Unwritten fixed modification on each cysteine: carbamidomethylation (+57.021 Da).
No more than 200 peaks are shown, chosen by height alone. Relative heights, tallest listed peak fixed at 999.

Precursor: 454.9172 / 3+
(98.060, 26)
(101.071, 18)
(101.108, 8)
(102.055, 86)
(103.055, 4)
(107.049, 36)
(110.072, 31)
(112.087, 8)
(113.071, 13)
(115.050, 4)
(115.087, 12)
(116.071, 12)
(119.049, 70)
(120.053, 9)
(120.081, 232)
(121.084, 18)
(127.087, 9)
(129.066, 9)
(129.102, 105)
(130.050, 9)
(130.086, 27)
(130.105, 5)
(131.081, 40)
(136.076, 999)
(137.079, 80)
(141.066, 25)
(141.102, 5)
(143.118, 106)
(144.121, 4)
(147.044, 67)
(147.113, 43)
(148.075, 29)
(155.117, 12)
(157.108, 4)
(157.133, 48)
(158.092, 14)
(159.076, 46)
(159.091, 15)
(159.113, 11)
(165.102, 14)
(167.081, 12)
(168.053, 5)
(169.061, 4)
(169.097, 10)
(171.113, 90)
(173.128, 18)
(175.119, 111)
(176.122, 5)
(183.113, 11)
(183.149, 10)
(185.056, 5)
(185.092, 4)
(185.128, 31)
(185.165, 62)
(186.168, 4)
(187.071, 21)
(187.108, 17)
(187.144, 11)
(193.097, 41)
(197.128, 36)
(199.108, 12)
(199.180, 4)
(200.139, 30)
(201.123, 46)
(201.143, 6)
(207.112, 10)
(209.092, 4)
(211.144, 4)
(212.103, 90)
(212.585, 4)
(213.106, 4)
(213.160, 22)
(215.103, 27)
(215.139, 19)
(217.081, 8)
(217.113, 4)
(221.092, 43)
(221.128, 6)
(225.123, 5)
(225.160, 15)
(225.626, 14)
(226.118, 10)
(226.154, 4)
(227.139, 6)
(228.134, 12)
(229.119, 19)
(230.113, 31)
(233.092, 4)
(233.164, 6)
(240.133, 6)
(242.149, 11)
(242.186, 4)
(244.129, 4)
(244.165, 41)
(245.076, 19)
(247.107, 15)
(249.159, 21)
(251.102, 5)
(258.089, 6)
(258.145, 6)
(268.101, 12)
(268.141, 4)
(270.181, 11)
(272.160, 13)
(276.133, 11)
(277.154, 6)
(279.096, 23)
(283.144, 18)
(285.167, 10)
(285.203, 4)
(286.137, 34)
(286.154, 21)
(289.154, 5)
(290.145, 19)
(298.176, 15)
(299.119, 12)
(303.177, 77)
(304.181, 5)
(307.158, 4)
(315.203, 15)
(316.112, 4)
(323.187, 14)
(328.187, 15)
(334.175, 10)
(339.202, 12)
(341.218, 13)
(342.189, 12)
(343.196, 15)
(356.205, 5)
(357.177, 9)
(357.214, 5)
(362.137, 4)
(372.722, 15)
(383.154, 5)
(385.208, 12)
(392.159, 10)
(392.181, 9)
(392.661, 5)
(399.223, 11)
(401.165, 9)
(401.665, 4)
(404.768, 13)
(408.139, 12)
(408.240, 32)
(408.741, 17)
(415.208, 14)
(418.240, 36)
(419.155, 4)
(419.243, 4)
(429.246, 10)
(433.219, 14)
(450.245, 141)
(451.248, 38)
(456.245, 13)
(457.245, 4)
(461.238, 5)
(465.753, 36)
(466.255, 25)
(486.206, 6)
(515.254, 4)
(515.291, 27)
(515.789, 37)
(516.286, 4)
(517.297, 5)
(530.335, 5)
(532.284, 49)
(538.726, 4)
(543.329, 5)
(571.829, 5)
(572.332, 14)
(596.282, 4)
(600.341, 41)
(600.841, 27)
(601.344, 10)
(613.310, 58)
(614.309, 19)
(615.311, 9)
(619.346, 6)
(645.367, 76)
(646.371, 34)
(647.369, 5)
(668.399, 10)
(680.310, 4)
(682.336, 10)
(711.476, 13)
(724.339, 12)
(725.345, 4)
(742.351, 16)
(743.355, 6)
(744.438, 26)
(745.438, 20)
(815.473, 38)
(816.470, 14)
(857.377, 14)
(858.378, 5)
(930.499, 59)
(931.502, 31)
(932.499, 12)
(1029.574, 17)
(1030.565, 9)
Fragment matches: 136.076 immonium Y, 137.079 immonium Y 13C, 645.367 y5, 930.499 y8, 532.284 y4, 221.092 b2, 600.341 y11 2+, 193.097 a2, 815.473 y7, 465.753 y8 2+, 418.240 y3, 646.371 y5 13C, 286.137 int VDA, 408.240 y7 2+, 931.502 y8 13C, 600.841 y11 2+ 13C, 515.291 y9 2+, 744.438 y6, 466.255 y8 2+ 13C, 745.438 y6 13C, 290.145 y2, 408.741 y7 2+ 13C, 1029.574 y9, 328.187 int LVD, 372.722 y6 2+, 323.187 y5 2+, 816.470 y7 13C, 932.499 y8 13C2, 385.208 int GLVD, 399.223 int LVDA, 270.181 int GLV, 334.175 b3, 601.344 y11 2+ 13C2, 101.108 immonium K, 112.087 immonium R-NH3, 647.369 y5 13C2, 571.829 y10 2+, 419.243 y3 13C, 515.254 y4-NH3
Interpretation: YGLVDAVLNKRD - secure
Molecular formula: C60H99N17O19
Theoretical neutral mass: 1361.7303 Da
Share of listed intensity explained: 38%
From protein: ATP-dependent Clp protease proteolytic subunit (clpP, B6EHK3)
Position in protein: 196-207
Protein's organism: Aliivibrio salmonicida
Apparently also in the isolation window: ASALYDEYFQR/3 at m/z 454.88, with 159.076 b2, 175.119 y1, 230.113 b3, 303.177 y2, 343.196 b4, 450.245 y3, 613.310 y4, 742.351 y5, 857.377 y6

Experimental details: Species: Aliivibrio salmonicida LFI1238. Sample details: strain: LFI1238; medium: minimal medium with 1% beta-chitin as sole carbon source; time: mid-exponential phase. The proteins underwent trypsin digestion. Run on Q Exactive, fragmented with HCD.